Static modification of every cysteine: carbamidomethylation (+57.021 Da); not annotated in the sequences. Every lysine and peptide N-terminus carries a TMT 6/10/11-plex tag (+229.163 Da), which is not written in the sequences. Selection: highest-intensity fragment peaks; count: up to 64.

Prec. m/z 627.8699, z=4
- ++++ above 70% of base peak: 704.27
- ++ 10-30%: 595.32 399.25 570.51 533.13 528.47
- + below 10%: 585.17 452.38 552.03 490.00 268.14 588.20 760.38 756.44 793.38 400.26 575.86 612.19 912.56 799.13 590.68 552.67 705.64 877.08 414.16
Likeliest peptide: SHAEDLKDLEGVKPAVL
Match confidence: 99%
Mods: only the fixed ones
Elemental formula: C104[13C]12H193N24[15N]3O33
Theoretical neutral mass: 2507.4568 Da
Precursor neutral mass: 2507.450 Da
Matched peaks: 399.25 -> y4, 400.26 -> y4 isotope, 452.38 -> b8^3, 490.00 -> b9^3, 533.13 -> b10^3, 552.03 -> b11^3, 585.17 -> b12^3, 704.27 -> b13^3, 756.44 -> y5, 760.38 -> b15^3, 793.38 -> b16^3, 912.56 -> y7

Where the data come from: Organism: Rattus norvegicus. Sample conditions: strain: Han Wistar (RjHan:WI); time: 12 weeks on diet; diet: CDAA and CSAA animals mixed in one TMT plex. The enzyme used for digestion was trypsin. MS2 spectra: CID, acquired on Orbitrap Fusion Lumos. Fragment m/z values are accurate only to about 0.5.